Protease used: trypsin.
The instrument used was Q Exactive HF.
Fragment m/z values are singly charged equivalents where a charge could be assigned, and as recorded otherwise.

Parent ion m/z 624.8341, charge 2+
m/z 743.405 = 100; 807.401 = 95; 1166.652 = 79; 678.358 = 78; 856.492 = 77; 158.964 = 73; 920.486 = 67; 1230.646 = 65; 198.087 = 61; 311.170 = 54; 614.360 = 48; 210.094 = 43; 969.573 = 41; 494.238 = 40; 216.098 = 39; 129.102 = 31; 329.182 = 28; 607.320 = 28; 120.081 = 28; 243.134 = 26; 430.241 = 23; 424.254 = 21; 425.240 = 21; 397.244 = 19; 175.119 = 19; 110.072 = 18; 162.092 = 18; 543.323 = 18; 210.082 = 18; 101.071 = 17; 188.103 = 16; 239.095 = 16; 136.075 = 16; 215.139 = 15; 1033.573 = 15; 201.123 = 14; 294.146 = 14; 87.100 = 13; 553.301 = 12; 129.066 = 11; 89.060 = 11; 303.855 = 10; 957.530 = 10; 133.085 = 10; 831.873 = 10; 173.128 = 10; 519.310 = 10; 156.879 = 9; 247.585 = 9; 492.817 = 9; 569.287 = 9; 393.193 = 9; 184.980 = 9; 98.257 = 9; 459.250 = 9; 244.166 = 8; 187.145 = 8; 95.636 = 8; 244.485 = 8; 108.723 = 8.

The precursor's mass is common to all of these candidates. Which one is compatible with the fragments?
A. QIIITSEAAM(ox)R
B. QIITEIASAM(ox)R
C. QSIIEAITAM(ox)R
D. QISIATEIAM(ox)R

Candidate C: QSIIEAITAM(ox)R.

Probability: 99%
Explained peaks:
- a1, 101.071
- int. SI-CO, 173.128
- y1, 175.119
- int. IT-CO, 187.145
- a2, 188.103
- b2-H2O, 198.087
- int. SI, 201.123
- int. IT, 215.139
- b2, 216.098
- int. IE, 243.134
- b3-H2O, 311.170
- b3, 329.182
- y3, 393.193
- b4-H2O, 424.254
- b4-NH3, 425.240
- y4-CH4SO, 430.241
- y4, 494.238
- y5-CH4SO, 543.323
- b5-H2O, 553.301
- y5, 607.320
- y6-CH4SO, 614.360
- y6, 678.358
- y7-CH4SO, 743.405
- y7, 807.401
- y8-CH4SO, 856.492
- y8, 920.486
- y9-CH4SO, 969.573
- y9, 1033.573